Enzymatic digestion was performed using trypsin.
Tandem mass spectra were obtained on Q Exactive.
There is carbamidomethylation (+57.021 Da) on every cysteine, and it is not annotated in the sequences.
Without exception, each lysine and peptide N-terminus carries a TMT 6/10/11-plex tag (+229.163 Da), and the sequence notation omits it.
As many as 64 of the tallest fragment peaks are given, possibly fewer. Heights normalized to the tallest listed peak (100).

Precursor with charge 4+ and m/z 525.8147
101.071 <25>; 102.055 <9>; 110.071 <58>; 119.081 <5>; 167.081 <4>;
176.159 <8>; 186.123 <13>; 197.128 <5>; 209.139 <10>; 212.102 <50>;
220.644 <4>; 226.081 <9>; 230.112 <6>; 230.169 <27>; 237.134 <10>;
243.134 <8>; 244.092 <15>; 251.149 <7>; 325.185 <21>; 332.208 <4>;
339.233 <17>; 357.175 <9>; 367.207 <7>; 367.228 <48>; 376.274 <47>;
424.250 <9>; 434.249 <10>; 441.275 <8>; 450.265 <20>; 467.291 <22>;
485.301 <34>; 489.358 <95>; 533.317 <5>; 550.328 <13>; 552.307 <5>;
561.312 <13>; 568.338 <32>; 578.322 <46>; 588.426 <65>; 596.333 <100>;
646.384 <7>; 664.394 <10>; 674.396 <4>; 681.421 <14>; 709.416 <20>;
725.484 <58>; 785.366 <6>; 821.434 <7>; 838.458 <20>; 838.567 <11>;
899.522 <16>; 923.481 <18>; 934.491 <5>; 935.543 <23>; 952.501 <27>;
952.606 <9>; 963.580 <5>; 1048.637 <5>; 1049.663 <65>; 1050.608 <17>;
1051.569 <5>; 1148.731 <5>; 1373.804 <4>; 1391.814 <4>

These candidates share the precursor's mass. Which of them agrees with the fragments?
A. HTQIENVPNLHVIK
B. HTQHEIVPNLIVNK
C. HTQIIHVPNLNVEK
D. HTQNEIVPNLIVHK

A fits best.

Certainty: 99%
What each peak is:
101.071 → imm(Q)
102.055 → imm(E)
110.071 → imm(H)
197.128 → internal VP
209.139 → internal HV-28
212.102 → internal PN
226.081 → internal EN-18
230.112 → internal TQ
230.169 → tag ion
237.134 → internal HV
243.134 → internal IE
244.092 → internal EN
251.149 → internal LH
325.185 → internal PNL
339.233 → a1
357.175 → internal IEN
367.228 → b1
376.274 → y1
450.265 → b2-18
489.358 → y2
561.312 → internal PNLHV
568.338 → a3
578.322 → b3-18
588.426 → y3
596.333 → b3
674.396 → internal PNLHVI
681.421 → a4
709.416 → b4
725.484 → y4
821.434 → b5-17
838.458 → b5
838.567 → y5
934.491 → b6-18
952.501 → b6
952.606 → y6
1049.663 → y7
1051.569 → b7
1148.731 → y8
1373.804 → y10-18
1391.814 → y10